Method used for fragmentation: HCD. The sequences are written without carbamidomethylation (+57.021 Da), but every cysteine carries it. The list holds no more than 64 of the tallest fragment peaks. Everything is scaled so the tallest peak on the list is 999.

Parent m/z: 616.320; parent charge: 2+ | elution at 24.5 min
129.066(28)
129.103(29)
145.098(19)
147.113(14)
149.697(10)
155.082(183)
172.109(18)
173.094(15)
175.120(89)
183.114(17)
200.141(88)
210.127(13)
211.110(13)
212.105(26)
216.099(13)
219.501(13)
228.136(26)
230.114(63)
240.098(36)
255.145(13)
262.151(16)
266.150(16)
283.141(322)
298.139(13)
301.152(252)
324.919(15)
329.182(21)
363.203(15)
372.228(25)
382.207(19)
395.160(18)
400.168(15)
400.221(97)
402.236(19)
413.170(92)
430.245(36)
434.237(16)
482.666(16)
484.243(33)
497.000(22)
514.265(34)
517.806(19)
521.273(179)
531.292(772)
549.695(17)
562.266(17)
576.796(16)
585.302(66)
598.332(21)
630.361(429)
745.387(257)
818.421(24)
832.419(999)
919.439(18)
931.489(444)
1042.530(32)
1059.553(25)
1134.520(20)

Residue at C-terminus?
Arginine, symbol R.

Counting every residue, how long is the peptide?
The peptide has 12 residues.

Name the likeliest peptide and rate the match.
ATQVSDVPATSR (99%)

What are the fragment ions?
175.120: y(1), 262.151: y(2), 363.203: y(3), 434.237: y(4), 531.292: y(5), 630.361: y(6), 745.387: y(7), 832.419: y(8), 931.489: y(9), 1059.553: y(10), 173.094: b(2), 301.152: b(3), 400.221: b(4), 514.265: y(5)-NH3, 1042.530: y(10)-NH3, 521.273: y(10)-H2O²⁺, 155.082: b(2)-H2O, 283.141: b(3)-H2O, 382.207: b(4)-H2O, 145.098: a(2), 372.228: a(4), 200.141: internal-QV-CO, 212.105: internal-TQ-H2O, 228.136: internal-QV, 230.114: internal-TQ, 329.182: internal-TQV

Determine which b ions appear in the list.
b2, b3 and b4.

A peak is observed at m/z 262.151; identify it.
The signal at m/z 262.151 corresponds to y(2), namely the last 2 residues (SR), charge 1+.

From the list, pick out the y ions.
y1, y2, y3, y4, y5, y6, y7, y8, y9 and y10.